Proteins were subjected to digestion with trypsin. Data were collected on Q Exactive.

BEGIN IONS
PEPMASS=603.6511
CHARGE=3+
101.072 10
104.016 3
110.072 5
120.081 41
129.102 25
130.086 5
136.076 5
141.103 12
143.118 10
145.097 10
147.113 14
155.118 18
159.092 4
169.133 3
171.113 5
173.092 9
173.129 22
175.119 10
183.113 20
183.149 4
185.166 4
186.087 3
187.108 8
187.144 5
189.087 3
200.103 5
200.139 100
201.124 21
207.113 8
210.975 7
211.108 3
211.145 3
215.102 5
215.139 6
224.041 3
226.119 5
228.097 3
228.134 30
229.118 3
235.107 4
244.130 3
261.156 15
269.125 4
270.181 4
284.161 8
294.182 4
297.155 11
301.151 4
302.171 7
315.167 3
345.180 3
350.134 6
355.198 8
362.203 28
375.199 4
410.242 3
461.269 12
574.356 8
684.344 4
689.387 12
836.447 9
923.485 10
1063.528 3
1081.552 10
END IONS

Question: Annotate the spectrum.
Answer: 147.11 -> y_1 +K; 261.16 -> y_2 +N; 362.20 -> y_3 +T; 461.27 -> y_4 +V; 574.36 -> y_5 +L; 689.39 -> y_6 +D; 836.45 -> y_7 +F; 923.49 -> y_8 +S; 1081.55 -> y_10 +GT; 228.13 -> b_2 +NI; 315.17 -> b_3 +S; 129.10 -> y_1-H2O; 130.09 -> y_1-NH3; 244.13 -> y_2-NH3; 345.18 -> y_3-NH3; 173.09 -> y_3-NH3++; 211.11 -> b_2-NH3; 297.16 -> b_3-H2O; 410.24 -> b_4-H2O; 200.14 -> a_2; 173.13 -> IS-CO internal; 183.11 -> IS-H2O internal; 186.09 -> QG internal; 187.14 -> IT-CO internal; 189.09 -> TS internal; 200.10 -> AQ internal; 201.12 -> IS internal; 207.11 -> SF-CO internal; 215.14 -> IT internal; 229.12 -> DL internal; 235.11 -> SF internal; 284.16 -> SIT-H2O internal; 301.15 -> TAQ internal; 302.17 -> SIT internal; 350.13 -> SFD internal; 101.07 -> imm. Q; 120.08 -> imm. F

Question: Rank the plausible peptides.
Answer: NISITAQGTSFDLVTNK, very high

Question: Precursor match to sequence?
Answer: We calculate m/z 603.6511, so the error is -0.1 ppm.

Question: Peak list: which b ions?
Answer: b2 and b3.

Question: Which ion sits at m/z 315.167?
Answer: Identity of m/z 315.167: b_3 - the first 3 residues (NIS), charge 1+.

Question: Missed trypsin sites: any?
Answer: None.